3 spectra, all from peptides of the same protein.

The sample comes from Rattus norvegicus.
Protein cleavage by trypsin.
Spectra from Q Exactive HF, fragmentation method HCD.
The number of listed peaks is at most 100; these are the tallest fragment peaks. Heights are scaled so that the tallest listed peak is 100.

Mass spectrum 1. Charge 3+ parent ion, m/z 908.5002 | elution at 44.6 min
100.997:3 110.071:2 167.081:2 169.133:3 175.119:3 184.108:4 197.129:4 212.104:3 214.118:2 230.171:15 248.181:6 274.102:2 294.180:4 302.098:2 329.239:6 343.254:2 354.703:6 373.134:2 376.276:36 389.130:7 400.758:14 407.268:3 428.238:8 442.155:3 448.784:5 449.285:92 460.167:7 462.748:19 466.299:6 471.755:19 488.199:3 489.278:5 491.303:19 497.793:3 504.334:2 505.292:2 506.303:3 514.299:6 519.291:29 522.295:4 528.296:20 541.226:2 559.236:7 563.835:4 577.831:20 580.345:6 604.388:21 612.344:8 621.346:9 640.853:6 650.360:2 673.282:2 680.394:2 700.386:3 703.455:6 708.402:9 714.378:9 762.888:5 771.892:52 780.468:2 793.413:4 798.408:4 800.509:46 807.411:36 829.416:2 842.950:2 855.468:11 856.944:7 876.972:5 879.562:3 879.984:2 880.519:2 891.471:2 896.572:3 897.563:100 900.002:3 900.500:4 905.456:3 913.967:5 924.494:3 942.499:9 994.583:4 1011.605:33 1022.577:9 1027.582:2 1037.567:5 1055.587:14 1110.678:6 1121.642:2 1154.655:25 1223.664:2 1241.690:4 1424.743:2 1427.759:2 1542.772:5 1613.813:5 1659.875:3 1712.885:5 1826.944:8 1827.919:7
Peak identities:
* 110.071 = imm(H)
* 169.133 = PV-CO internal
* 184.108 = NP-CO internal
* 197.129 = PV internal
* 212.104 = NP internal
* 214.118 = VN internal
* 230.171 = intact tag
* 274.102 = SGE internal
* 294.180 = y3-NH3²⁺
* 302.098 = GED internal
* 329.239 = b1
* 354.703 = b4²⁺
* 373.134 = GEDA internal
* 376.276 = y1
* 389.130 = SGED internal
* 400.758 = y5²⁺
* 407.268 = PPVI internal
* 428.238 = b5²⁺
* 449.285 = y6²⁺
* 462.748 = b6-H2O²⁺
* 466.299 = b2
* 471.755 = b6²⁺
* 491.303 = y2
* 497.793 = y7-NH3²⁺
* 506.303 = y7²⁺
* 519.291 = b7-H2O²⁺
* 522.295 = PPVID internal
* 528.296 = b7²⁺
* 577.831 = b8²⁺
* 580.345 = b3
* 604.388 = y3
* 612.344 = b9-H2O²⁺
* 621.346 = b9²⁺
* 640.853 = b10-H2O²⁺
* 703.455 = y4
* 708.402 = b4
* 714.378 = b11²⁺
* 762.888 = b12-H2O²⁺
* 771.892 = b12²⁺
* 798.408 = b13-H2O²⁺
* 800.509 = y5
* 807.411 = b13²⁺
* 855.468 = b5
* 856.944 = b14²⁺
* 897.563 = y6
* 905.456 = b15-NH3²⁺
* 913.967 = b15²⁺
* 924.494 = b6-H2O
* 942.499 = b6
* 994.583 = y7-NH3
* 1011.605 = y7
* 1037.567 = b7-H2O
* 1055.587 = b7
* 1110.678 = y8
* 1154.655 = b8
* 1241.690 = b9
* 1427.759 = b11
* 1542.772 = b12
* 1613.813 = b13
* 1712.885 = b14
Call: (+229.16)-VHNQFSLVSGEDAVNPPVIDK(+229.16) [99%]

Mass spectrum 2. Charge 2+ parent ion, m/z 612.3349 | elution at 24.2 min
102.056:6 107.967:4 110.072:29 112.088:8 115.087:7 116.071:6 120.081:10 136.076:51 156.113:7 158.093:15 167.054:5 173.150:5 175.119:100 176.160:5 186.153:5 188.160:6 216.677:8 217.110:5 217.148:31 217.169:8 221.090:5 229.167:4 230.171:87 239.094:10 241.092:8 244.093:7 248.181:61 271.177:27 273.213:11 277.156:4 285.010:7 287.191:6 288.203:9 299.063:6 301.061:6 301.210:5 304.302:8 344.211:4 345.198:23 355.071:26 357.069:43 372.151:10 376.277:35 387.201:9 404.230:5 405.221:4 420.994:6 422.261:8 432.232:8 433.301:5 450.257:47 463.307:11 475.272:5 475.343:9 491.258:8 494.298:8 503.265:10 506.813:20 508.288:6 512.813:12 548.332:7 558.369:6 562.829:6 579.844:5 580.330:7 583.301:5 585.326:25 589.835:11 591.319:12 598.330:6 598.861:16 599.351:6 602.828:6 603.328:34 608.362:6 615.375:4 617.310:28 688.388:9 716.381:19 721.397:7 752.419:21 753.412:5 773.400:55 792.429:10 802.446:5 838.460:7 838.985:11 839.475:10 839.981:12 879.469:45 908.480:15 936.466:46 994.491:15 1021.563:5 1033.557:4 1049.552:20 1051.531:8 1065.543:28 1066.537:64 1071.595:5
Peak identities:
* 112.088 = imm(R-NH3)
* 136.076 = imm(Y)
* 158.093 = y1-NH3
* 175.119 = y1
* 230.171 = intact tag
* 271.177 = y2-NH3
* 288.203 = y2
* 345.198 = b1
* 404.230 = a2
* 432.232 = b2
* 475.272 = a3
* 491.258 = y4-NH3
* 503.265 = b3
* 508.288 = y4
* 603.328 = precursor-H2O²⁺
* 617.310 = b4
* 688.388 = a5
* 716.381 = b5
* 721.397 = y6
* 773.400 = b6
* 792.429 = y7
* 879.469 = y8
* 936.466 = b7
* 1049.552 = b8
Call: (+229.16)-DSANVGYLR [99%]

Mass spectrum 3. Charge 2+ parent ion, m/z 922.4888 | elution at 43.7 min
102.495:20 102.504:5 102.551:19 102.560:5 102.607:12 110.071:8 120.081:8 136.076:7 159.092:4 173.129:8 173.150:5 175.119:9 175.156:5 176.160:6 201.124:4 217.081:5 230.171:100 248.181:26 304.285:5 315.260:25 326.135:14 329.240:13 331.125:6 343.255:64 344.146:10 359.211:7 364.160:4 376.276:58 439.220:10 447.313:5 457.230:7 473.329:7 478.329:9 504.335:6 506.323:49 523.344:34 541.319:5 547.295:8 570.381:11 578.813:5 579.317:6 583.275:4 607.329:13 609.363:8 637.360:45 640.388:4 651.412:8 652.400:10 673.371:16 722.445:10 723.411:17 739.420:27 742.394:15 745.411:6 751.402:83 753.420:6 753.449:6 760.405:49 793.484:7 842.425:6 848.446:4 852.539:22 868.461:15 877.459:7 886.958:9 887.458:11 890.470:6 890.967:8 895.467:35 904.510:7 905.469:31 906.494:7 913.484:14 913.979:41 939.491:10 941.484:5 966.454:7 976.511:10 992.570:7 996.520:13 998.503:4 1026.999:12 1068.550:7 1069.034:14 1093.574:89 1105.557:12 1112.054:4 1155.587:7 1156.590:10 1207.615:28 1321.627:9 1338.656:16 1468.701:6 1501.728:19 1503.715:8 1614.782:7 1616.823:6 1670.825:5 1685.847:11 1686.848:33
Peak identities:
* 120.081 = imm(F)
* 136.076 = imm(Y)
* 217.081 = ES internal
* 230.171 = intact tag
* 315.260 = a1
* 343.255 = b1
* 376.276 = y1
* 506.323 = b2
* 523.344 = y2
* 547.295 = y8²⁺
* 609.363 = a3
* 637.360 = b3
* 723.411 = a4
* 739.420 = y4
* 751.402 = b4
* 868.461 = y5
* 887.458 = b6-H2O
* 905.469 = b6
* 913.484 = precursor-H2O²⁺
* 913.979 = precursor-NH3²⁺
* 939.491 = y6
* 976.511 = b7
* 996.520 = y7
* 1093.574 = y8
* 1105.557 = b8
* 1207.615 = y9
* 1321.627 = b10
* 1338.656 = y10
* 1468.701 = b11
* 1501.728 = y11
Call: (+229.16)-LYMNPGAESEFK(+229.16) [99%]

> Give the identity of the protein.
Vacuolar protein sorting 13 homolog C (Vps13c, A0A8I5ZMR7).